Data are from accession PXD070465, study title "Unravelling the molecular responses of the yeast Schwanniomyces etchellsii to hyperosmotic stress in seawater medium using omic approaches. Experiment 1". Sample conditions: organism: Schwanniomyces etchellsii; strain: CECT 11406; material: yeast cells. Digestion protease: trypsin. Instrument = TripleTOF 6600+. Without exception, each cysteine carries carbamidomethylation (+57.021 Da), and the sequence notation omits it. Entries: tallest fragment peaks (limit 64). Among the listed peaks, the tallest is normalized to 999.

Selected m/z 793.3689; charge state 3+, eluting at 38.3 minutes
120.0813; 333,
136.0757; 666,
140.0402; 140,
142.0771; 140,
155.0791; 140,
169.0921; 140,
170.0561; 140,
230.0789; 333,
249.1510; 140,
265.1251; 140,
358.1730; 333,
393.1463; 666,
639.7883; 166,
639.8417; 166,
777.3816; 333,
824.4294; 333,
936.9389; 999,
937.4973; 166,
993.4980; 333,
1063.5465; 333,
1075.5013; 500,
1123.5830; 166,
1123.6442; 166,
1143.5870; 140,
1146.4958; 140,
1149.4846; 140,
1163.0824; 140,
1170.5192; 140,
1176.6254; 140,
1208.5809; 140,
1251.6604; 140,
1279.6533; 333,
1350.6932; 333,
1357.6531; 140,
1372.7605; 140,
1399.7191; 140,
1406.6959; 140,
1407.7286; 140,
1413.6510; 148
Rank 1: DNYIGMMFETIAEDGSIKSEK
Confidence: strong
Precursor mass error: +1.3 ppm
Intensity explained: 45%
Bonds covered: 7 of 20
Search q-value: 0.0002
Neutral mass: 2377.085 Da
Order taken from the database: D1-N2, G5-M7, E9-T10, A12-K21
Explained peaks: imm. F (120.0813); imm. Y (136.0757); b(2) (230.0789); b(3) (393.1463); y(14)++ (777.3816); y(17)++ (936.9389); y(18)++ (993.4980); y(10) (1063.5465); y(11) (1176.6254); y(13) (1406.6959)